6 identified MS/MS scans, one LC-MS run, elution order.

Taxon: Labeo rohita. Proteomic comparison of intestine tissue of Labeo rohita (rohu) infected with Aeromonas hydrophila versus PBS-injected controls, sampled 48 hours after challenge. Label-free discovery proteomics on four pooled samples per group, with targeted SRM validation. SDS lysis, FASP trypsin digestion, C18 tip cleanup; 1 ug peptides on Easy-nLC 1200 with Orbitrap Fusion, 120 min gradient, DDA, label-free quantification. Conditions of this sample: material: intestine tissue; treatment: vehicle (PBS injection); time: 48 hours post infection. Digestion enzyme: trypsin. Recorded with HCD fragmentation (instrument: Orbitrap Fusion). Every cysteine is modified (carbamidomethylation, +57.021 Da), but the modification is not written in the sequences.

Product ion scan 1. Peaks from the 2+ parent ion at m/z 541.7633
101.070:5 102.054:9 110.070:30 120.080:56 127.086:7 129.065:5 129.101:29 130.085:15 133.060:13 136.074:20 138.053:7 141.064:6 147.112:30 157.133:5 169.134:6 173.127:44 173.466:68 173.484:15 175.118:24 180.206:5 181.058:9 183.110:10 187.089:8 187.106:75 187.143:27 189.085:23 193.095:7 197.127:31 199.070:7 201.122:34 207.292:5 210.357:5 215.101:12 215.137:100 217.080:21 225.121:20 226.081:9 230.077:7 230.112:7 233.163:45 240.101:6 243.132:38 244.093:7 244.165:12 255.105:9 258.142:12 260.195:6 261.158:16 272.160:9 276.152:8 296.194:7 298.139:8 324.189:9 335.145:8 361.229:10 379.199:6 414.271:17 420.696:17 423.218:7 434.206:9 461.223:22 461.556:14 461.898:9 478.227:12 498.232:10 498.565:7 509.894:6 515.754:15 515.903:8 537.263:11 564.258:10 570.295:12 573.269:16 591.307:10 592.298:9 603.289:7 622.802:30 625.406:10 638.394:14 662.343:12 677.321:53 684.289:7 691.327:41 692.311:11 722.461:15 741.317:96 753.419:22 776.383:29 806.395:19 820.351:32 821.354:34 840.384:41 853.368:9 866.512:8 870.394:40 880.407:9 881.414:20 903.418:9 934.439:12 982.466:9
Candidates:
1. ELVGM(ox)NFEK - 99%
Formula: C47H75N11O16S
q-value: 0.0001
Ion assignments:
* 102.054 = a_1
* 120.080 = imm(F)
* 129.101 = y_1-H2O
* 130.085 = y_1-NH3
* 147.112 = y_1
* 215.137 = a_2
* 225.121 = b_2-H2O
* 243.132 = b_2
* 258.142 = y_2-H2O
* 276.152 = y_2
* 324.189 = b_3-H2O
* 420.696 = y_7++
* 423.218 = y_3
* 537.263 = y_4
* 677.321 = y_6-CH4SO
* 684.289 = y_5
* 741.317 = y_6
* 776.383 = y_7-CH4SO
* 840.384 = y_7
Probably co-isolated: SLAM(ox)ALSESR, charge 2, m/z 540.77; its peaks: y_1 175.118, b_2 201.122, b_3 272.160, y_5 591.307, y_6 662.343, y_8 880.407

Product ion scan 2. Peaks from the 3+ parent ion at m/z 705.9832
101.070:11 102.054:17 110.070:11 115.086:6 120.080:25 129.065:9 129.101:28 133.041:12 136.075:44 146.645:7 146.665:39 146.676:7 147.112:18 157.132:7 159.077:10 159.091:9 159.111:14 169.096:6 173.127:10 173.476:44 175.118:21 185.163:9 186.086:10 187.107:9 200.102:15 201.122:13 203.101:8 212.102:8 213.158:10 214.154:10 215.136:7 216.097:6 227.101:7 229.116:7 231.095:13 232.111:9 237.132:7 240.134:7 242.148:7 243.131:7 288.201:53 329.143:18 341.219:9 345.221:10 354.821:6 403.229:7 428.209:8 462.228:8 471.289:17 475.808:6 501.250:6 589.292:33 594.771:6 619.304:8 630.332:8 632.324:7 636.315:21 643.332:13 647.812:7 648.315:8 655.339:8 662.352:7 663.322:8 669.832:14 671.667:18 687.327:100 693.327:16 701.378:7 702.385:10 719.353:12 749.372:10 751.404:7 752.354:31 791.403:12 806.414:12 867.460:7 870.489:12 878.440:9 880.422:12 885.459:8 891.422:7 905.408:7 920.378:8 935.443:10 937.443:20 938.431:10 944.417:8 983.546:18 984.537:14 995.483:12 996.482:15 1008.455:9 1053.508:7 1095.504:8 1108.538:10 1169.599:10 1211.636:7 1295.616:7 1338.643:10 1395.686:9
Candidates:
1. (pyro)-QKFEEM(ox)QTSAGQYGEDLR - 99%
Formula: C89H134N24O34S
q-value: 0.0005
Ion assignments:
* 101.070 = imm(Q)
* 102.054 = imm(E)
* 120.080 = imm(F)
* 136.075 = imm(Y)
* 175.118 = y_1
* 216.097 = internal SAG
* 240.134 = b_2
* 288.201 = y_2
* 403.229 = y_3
* 589.292 = y_5
* 752.354 = y_6
* 880.422 = y_7
* 920.378 = b_7
* 937.443 = y_8
* 1095.504 = y_10

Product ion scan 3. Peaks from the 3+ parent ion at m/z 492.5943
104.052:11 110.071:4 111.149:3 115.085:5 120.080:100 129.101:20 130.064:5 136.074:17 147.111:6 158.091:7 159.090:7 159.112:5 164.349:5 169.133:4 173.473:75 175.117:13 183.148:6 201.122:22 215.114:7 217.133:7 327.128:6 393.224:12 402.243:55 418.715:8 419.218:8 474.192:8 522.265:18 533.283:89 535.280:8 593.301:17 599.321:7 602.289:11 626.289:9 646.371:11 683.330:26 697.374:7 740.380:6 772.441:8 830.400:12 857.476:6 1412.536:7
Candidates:
1. DIKPDNFLMGIGR - 90%
Formula: C65H106N18O19S
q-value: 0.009
Ion assignments:
* 104.052 = imm(M)
* 120.080 = imm(F)
* 158.091 = y_1-NH3
* 175.117 = y_1
* 201.122 = a_2
* 215.114 = y_2-NH3
* 327.128 = internal PDN
* 402.243 = y_4
* 474.192 = internal PDNF
* 533.283 = y_5
* 646.371 = y_6
* 683.330 = b_6
* 830.400 = b_7

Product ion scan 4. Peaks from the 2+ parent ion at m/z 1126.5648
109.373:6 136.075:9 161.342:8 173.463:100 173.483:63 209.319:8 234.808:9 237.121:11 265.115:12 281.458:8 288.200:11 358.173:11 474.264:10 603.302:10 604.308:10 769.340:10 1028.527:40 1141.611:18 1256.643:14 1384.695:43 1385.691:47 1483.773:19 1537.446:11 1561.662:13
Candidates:
1. TYFTQQVGADLPTQVEGELR - 90%
Formula: C99H154N26O34
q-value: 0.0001
Ion assignments:
* 136.075 = imm(Y)
* 237.121 = a_2
* 265.115 = b_2
* 288.200 = y_2
* 474.264 = y_4
* 603.302 = y_5
* 769.340 = b_6
* 1028.527 = y_9
* 1141.611 = y_10
* 1256.643 = y_11
* 1384.695 = y_13
* 1385.691 = y_13 isotope
* 1483.773 = y_14

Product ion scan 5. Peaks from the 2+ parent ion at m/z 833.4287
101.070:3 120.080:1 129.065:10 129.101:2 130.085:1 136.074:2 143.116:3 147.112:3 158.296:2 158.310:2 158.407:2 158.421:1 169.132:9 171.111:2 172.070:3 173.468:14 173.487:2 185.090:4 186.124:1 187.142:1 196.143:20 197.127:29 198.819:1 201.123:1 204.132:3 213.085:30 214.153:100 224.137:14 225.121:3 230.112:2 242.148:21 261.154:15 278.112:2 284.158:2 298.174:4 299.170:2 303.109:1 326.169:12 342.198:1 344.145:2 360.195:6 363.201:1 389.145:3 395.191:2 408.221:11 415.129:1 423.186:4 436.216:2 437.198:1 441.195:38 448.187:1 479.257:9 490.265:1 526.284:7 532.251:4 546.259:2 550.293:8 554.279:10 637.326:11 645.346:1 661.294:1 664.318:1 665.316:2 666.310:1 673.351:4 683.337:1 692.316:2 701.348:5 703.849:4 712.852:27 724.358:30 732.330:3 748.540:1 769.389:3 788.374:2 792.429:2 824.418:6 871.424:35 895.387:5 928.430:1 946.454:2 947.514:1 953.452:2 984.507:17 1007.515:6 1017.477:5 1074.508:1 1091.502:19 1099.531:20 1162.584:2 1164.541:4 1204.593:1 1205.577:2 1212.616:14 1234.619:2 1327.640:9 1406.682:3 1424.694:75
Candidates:
1. QIPDLDLFSSAAFGGK - 99%
Formula: C76H116N18O24
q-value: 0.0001
Ion assignments:
* 101.070 = a_1
* 120.080 = imm(F)
* 129.101 = y_1-H2O
* 130.085 = y_1-NH3
* 147.112 = y_1
* 185.090 = internal PD-CO
* 186.124 = y_2-H2O
* 204.132 = y_2
* 213.085 = internal PD
* 214.153 = a_2
* 224.137 = b_2-H2O
* 225.121 = b_2-NH3
* 230.112 = internal SAA
* 242.148 = b_2
* 261.154 = y_3
* 326.169 = internal IPD
* 342.198 = internal LDL
* 344.145 = internal DLD
* 408.221 = y_4
* 436.216 = y_9++
* 437.198 = b_4-NH3
* 441.195 = internal PDLD
* 479.257 = y_5
* 550.293 = y_6
* 554.279 = internal PDLDL
* 637.326 = y_7
* 664.318 = y_13++
* 701.348 = internal PDLDLF
* 703.849 = y_14-H2O++
* 712.852 = y_14++
* 724.358 = y_8
* 769.389 = y_15++
* 824.418 = prec-H2O++
* 871.424 = y_9
* 984.507 = y_10
* 1099.531 = y_11
* 1212.616 = y_12
* 1327.640 = y_13
* 1406.682 = y_14-H2O
* 1424.694 = y_14

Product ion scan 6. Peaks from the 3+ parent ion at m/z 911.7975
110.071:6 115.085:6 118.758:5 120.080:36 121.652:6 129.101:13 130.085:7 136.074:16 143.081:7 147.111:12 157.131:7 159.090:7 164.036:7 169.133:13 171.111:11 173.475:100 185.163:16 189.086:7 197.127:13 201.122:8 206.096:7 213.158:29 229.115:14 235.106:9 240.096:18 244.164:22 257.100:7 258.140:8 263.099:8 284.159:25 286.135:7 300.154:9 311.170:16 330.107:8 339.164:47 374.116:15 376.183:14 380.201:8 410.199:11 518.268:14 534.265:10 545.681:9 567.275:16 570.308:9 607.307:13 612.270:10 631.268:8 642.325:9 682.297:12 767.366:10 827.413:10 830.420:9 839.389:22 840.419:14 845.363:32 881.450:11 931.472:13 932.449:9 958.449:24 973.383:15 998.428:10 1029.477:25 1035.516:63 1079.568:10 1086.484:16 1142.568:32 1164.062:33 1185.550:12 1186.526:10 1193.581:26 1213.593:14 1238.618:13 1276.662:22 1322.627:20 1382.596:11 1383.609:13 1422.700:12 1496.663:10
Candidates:
1. VLLDELM(ox)TPQGVVEGTPVSFANSWK - 90%
Formula: C123H193N29O39S
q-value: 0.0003
Ion assignments:
* 120.080 = imm(F)
* 129.101 = y_1-H2O
* 130.085 = y_1-NH3
* 147.111 = y_1
* 159.090 = imm(W)
* 185.163 = a_2
* 213.158 = b_2
* 284.159 = internal PVS
* 286.135 = internal VEG
* 518.268 = y_9++
* 534.265 = y_4
* 570.308 = b_5
* 830.420 = b_7
* 839.389 = y_7
* 931.472 = b_8
* 1035.516 = y_9
* 1193.581 = y_11
* 1213.593 = b_11
* 1322.627 = y_12